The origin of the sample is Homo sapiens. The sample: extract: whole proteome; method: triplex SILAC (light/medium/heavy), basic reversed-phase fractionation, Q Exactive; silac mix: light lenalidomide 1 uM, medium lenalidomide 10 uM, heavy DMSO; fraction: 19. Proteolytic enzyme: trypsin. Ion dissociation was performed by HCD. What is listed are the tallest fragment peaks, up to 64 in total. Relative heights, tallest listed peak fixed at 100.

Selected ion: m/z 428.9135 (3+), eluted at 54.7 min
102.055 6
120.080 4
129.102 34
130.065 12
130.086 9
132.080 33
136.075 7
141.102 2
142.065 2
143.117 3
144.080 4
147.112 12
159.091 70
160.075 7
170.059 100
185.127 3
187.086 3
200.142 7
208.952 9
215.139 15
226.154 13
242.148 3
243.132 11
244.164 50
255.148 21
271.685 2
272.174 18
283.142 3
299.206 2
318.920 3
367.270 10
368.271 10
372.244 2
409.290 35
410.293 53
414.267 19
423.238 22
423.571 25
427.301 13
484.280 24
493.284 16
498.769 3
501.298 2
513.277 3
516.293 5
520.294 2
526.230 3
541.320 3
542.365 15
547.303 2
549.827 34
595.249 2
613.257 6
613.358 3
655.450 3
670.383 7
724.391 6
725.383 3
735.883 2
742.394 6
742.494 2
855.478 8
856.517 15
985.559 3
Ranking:
1) WLENSLKGLPK, 99%
Mods: none
Cleavages seen: 8 of 10
Protein match: Transportin-3 (TNPO3, Q9Y5L0)
Residues: 871-881
Measured neutral mass: 1283.719 Da
Order not fixed by the main ion series: N4-S5, G8-L9
Labelled peaks:
imm. W	159.091
y2	244.164
y1-18	129.102
y10^2	549.827
precursor-17^3 13C	423.571
y9-18^2	484.280
precursor-17^3	423.238
y4	414.267
a2	272.174
y9^2	493.284
y8	856.517
y5	542.365
y2-18	226.154
y1	147.112
y1-17	130.086
imm. E	102.055
b5-17	613.257
y10-17^2	541.320
y9	985.559
b4-17	526.230
y6	655.450
internal-LKG	299.206
y5^2	271.685